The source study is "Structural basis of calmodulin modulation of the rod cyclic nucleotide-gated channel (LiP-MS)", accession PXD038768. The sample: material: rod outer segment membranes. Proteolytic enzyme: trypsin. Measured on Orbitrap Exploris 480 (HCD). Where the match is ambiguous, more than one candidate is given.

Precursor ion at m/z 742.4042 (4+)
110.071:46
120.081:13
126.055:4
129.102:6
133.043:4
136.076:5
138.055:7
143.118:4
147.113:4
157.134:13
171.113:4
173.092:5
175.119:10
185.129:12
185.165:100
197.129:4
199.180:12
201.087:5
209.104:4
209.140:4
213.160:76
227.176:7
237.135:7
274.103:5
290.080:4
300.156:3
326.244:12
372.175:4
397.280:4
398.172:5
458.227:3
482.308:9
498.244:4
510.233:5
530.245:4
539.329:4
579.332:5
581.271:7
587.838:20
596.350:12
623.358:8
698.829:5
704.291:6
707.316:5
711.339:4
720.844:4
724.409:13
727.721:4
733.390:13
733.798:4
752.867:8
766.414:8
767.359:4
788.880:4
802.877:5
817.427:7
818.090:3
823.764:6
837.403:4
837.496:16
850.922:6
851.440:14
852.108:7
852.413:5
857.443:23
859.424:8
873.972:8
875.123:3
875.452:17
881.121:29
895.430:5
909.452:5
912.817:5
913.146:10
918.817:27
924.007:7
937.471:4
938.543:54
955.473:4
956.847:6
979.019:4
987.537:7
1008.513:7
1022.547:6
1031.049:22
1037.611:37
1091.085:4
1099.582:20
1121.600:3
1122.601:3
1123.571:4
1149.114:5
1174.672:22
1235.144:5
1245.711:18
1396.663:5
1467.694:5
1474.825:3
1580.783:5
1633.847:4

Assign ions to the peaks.
175.119 -> y1 | 482.308 -> y4 | 539.329 -> y5 | 596.350 -> y6 | 724.409 -> y7 | 837.496 -> y8 | 938.543 -> y9 | 1037.611 -> y10 | 1174.672 -> y11 | 587.838 -> y11^2+ | 1245.711 -> y12 | 623.358 -> y12^2+ | 1633.847 -> y15 | 817.427 -> y15^2+ | 873.972 -> y16^2+ | 987.537 -> y18^2+ | 1031.049 -> y19^2+ | 1099.582 -> y20^2+ | 733.390 -> y20^3+ | 1149.114 -> y21^2+ | 766.414 -> y21^3+ | 1235.144 -> y23^2+ | 823.764 -> y23^3+ | 857.443 -> y24^3+ | 881.121 -> y25^3+ | 918.817 -> y26^3+ | 213.160 -> b2 | 326.244 -> b3 | 397.280 -> b4 | 1121.600 -> b11 | 579.332 -> y6-NH3 | 979.019 -> y18-NH3^2+ | 1022.547 -> y19-NH3^2+ | 185.165 -> a2 | 143.118 -> internal-VA-CO | 157.134 -> internal-LA-CO | 171.113 -> internal-VA | 173.092 -> internal-AT | 185.129 -> internal-LA | 199.180 -> internal-LL-CO | 209.104 -> internal-AH | 209.140 -> internal-VH-CO | 227.176 -> internal-LL | 237.135 -> internal-VH | 274.103 -> internal-TGD | 290.080 -> internal-C(+57.02)E | 300.156 -> internal-EVA | 110.071 -> Imm-H | 133.043 -> Imm-C(cam) | 1122.601 -> b11 iso1

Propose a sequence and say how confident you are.
  VLLATGDVHSQVIC(+57.02)EVAHVTLQGGPPLR | near certain

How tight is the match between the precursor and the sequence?
The calculated value is m/z 742.4025, and the resulting error is +2.3 ppm.

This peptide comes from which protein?
Tyrosine-protein phosphatase non-receptor type substrate 1 (SIRPA, O46631), residues 215 to 242.

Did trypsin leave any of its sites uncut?
None were missed.

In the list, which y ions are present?
y1, y4, y5, y6, y7, y8, y9, y10, y11, y12, y15, y16, y18, y19, y20, y21, y23, y24, y25 and y26.